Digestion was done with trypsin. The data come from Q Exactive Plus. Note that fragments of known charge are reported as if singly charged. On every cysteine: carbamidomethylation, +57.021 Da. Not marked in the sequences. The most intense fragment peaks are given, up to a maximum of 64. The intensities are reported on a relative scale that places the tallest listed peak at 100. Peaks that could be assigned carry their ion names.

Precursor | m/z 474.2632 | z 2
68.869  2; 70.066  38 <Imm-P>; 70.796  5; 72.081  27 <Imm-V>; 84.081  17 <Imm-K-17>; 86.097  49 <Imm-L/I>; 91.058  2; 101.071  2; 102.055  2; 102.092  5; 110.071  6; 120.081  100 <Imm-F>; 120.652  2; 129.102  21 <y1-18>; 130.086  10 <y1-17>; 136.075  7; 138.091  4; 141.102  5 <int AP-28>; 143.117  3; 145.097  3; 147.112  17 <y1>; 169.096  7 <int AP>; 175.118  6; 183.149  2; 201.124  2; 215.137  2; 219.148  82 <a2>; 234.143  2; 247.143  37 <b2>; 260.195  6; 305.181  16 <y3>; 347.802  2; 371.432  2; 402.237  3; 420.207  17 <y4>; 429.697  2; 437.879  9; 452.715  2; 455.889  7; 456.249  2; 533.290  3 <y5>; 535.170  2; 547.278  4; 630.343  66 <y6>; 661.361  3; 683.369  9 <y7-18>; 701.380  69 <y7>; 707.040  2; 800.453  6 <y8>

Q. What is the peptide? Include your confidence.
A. FVAPIDGTK
Estimated confidence: very high, 99%

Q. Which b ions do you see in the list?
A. b2.